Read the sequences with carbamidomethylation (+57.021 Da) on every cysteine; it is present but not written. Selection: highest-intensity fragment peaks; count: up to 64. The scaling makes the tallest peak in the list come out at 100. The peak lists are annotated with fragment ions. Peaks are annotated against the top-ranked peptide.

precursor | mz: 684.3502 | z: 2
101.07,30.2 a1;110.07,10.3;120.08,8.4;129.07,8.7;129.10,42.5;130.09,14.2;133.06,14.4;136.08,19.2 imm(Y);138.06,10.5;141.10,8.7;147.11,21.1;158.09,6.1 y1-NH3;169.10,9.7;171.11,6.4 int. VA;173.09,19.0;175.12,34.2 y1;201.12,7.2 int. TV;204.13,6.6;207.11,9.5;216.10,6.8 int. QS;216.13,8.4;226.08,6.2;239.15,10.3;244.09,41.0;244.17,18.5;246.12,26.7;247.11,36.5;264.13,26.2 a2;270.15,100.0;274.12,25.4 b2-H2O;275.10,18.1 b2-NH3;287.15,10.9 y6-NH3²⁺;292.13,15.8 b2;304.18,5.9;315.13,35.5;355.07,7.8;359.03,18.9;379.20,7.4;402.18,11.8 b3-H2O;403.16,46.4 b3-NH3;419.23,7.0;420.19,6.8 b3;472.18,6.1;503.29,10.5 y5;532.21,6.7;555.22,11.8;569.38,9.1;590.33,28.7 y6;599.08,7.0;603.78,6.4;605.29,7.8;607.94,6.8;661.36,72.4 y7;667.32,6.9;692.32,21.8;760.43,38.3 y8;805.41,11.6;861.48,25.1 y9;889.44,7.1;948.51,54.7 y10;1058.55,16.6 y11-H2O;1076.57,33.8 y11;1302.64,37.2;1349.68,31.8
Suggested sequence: QYQSTVASGTVAR - 99%
Mods: none | Formula: C57H94N18O21 | Explained intensity: 44% | Bonds covered: 8 of 12 | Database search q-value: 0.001 | Protein match: Nucleolar GTP-binding protein 2 (GNL2, Q13823) | Protein positions: 61-73 | Organism: Homo sapiens | Measured neutral mass: 1366.686 Da | Termini: one end was not made by the enzyme | Residues whose order the peaks leave open: Q1-Y2, G9-A12

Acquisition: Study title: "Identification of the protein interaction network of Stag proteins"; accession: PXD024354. The material is from Homo sapiens. Recorded for this sample: strain: HCT116 RAD21-mAID-mClover OsTIR1; material: chromatin-bound protein immunoprecipitate. Enzyme: trypsin. Measured on Q Exactive. Charge deconvolution was applied to those fragments whose charge was readable.